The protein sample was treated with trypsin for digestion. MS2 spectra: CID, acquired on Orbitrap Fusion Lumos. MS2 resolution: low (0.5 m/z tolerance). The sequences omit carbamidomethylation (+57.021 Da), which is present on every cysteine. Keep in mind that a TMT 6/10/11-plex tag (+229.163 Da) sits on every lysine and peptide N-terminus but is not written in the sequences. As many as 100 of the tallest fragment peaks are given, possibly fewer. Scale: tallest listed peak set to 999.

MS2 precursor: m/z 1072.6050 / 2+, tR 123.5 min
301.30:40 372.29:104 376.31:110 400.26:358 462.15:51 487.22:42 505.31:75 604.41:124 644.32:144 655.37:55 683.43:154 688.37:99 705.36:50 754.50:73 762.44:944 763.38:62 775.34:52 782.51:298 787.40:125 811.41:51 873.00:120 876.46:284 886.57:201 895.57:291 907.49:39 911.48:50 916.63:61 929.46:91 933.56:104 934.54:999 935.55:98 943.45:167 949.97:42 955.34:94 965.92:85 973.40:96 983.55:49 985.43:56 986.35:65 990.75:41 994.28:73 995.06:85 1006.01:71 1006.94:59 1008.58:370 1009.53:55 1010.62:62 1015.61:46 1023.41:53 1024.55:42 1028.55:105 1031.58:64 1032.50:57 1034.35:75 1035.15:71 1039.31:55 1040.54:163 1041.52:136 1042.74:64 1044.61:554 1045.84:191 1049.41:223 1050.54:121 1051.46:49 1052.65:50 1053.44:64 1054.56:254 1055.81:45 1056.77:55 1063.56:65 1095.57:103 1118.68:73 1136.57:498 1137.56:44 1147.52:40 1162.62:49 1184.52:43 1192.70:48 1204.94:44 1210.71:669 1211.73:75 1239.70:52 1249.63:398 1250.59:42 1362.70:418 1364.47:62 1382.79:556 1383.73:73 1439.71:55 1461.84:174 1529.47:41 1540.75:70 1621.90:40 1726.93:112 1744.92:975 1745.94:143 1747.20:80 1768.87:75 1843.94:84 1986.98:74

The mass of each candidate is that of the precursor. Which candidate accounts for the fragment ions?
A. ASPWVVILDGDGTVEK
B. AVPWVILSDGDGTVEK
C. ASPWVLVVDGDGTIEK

AVPWVILSDGDGTVEK (B). The number of matched b and y ions is 17 for A, 26 for B and 8 for C.

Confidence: 99%
Fragment annotation:
mz,ion
301.30,b1+
372.29,a2+
376.31,y1+
400.26,b2+
487.22,y2-H2O+
505.31,y2+
604.41,y3+
655.37,a4+
683.43,b4+
688.37,y4-NH3+
705.36,y4+
754.50,a5+
762.44,y5+
763.38,y5+ 13C
782.51,b5+
873.00,y14++
895.57,b6+
934.54,y7+
935.55,y7+ 13C
990.75,b7-H2O+
1008.58,b7+
1009.53,b7+ 13C
1031.58,y8-H2O+
1049.41,y8+
1050.54,y8+ 13C
1063.56,prec-H2O++
1095.57,b8+
1118.68,y9-H2O+
1136.57,y9+
1137.56,y9+ 13C
1192.70,b9-H2O+
1210.71,b9+
1211.73,b9+ 13C
1239.70,a10+
1249.63,y10+
1250.59,y10+ 13C
1362.70,y11+
1382.79,b11+
1383.73,b11+ 13C
1439.71,b12+
1461.84,y12+
1540.75,b13+
1621.90,b14-H2O+
1726.93,y14-H2O+
1744.92,y14+
1745.94,y14+ 13C
1768.87,b15+
1843.94,y15+